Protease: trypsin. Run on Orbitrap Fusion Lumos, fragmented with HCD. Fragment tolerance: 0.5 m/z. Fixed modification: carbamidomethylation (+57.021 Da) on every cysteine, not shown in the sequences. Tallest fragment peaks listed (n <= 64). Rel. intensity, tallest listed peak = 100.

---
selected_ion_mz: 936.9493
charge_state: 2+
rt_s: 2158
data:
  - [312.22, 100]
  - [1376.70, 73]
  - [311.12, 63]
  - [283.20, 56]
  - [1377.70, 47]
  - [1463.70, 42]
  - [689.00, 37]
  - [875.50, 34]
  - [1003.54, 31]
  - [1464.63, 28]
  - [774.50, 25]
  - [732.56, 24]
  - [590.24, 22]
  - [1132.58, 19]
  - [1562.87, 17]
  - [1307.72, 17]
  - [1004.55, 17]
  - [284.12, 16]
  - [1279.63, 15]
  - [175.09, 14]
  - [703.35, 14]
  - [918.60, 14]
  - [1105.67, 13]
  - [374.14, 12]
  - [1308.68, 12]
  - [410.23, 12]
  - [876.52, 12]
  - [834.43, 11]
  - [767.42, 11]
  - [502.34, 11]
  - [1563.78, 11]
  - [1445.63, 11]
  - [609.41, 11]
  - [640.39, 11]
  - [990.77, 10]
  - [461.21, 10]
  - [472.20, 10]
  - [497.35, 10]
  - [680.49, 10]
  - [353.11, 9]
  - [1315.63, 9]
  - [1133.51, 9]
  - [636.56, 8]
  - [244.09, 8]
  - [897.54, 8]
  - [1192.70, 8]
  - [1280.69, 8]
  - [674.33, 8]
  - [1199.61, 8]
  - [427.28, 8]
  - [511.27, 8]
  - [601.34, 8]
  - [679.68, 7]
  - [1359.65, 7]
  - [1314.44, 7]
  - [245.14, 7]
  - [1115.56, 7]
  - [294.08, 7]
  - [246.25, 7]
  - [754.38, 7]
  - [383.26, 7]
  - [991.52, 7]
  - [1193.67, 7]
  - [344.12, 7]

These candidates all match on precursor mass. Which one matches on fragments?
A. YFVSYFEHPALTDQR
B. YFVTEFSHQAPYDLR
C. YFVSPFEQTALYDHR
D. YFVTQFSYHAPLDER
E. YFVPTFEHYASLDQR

Option C. Matched ions (b and y): 10 for A, 9 for B, 20 for C, 7 for D and 8 for E.

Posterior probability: 99%
What each peak is: y2 (312.22) | y11 (1376.70) | b2 (311.12) | a2 (283.20) | y11+i (1377.70) | y12 (1463.70) | y11^2 (689.00) | y7 (875.50) | y8 (1003.54) | y12+i (1464.63) | y6 (774.50) | y12^2 (732.56) | y4 (590.24) | y9 (1132.58) | y13 (1562.87) | y8+i (1004.55) | y10 (1279.63) | y1 (175.09) | y5 (703.35) | b3 (410.23) | y7+i (876.52) | y8^2 (502.34) | y13+i (1563.78) | y12-H2O (1445.63) | y10^2 (640.39) | b4 (497.35) | y9+i (1133.51) | y10+i (1280.69) | y3 (427.28) | y11-NH3 (1359.65) | y9-NH3 (1115.56)